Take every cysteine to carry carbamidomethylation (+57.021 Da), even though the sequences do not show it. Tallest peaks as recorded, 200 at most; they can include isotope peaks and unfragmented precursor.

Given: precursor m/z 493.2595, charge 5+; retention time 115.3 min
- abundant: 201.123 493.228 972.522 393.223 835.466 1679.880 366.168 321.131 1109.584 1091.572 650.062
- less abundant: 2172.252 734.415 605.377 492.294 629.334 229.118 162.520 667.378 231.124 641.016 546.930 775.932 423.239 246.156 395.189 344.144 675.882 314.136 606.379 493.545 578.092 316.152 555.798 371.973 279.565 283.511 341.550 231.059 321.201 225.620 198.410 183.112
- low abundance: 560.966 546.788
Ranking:
* DLSPEQLDDVLKHHTEIVFAR - confident
Mods: none
Calculated monoisotopic mass: 2461.2601 Da
Intensity explained: 58%
Bond coverage: 12 of 20
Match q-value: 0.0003
Peaks accounted for: 246.156 -> y2, 393.223 -> y3, 605.377 -> y5, 734.415 -> y6, 835.466 -> y7, 972.522 -> y8, 1109.584 -> y9, 675.882 -> y11^2+, 1679.880 -> y14, 641.016 -> y16^3+, 229.118 -> b2, 316.152 -> b3, 1091.572 -> y9-H2O, 546.788 -> y9-NH3^2+, 667.378 -> y11-NH3^2+, 395.189 -> b4-H2O, 201.123 -> a2, 231.059 -> DD internal, 314.136 -> SPE internal, 344.144 -> LDD internal, 606.379 -> y5 13C

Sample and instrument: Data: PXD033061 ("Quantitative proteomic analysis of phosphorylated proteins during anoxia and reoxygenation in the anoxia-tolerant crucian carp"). Source species: Carassius carassius. Sample details: material: brain; extract: phosphopeptides (TiO2 enrichment). Enzymatic digestion was performed using trypsin. Instrument used: Q Exactive.